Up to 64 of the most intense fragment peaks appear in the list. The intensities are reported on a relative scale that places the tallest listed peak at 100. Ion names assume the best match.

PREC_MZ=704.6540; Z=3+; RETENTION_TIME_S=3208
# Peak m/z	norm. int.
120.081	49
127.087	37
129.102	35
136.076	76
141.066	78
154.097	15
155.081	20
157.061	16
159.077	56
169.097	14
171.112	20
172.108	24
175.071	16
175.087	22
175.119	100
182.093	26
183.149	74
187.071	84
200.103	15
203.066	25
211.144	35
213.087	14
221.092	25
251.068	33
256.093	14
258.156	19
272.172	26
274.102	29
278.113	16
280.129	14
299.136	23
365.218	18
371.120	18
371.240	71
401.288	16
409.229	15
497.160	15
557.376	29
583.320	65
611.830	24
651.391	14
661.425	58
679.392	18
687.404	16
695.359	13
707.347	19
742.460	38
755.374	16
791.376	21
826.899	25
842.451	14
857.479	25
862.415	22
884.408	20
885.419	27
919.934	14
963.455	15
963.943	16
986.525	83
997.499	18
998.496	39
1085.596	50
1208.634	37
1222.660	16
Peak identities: 175.119: y1, 187.071: b2, 986.525: y9, 159.077: a2, 1085.596: y10, 742.460: y7, 274.102: b3, 557.376: y5, 857.479: y8, 826.899: y15(2+), 611.830: y11(2+), 862.415: y16(2+), 791.376: y14(2+), 371.120: b4-H2O, 401.288: y3, 1222.660: y11, 963.455: y18(2+), 497.160: internal DEDH, 256.093: b3-H2O, 919.934: y17(2+)
Putative IDs:
1. ADSDAADEDHVEDNAGVLLR [confident]
Elemental formula: C85H134N26O37
Theoretical neutral mass: 2110.9403 Da
Mass error: -0.1 ppm
Explained intensity: 35%
Protein: Glutathione synthetase (PTSG_00178, F2TVR1)
Protein's organism: Salpingoeca rosetta
Observed mass: 2110.940 Da
Order taken from the database: A1-D2, D7-D9, N14-A15, G16-V17
Looks chimeric with: QAPILEGDPDPVR [z=2] - 200.103: b2, 371.240: y3, 583.320: y5, 755.374: y7, 884.408: y8, 997.499: y9

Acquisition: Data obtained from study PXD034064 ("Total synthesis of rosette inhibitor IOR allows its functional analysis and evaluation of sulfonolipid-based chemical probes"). Protease used: trypsin.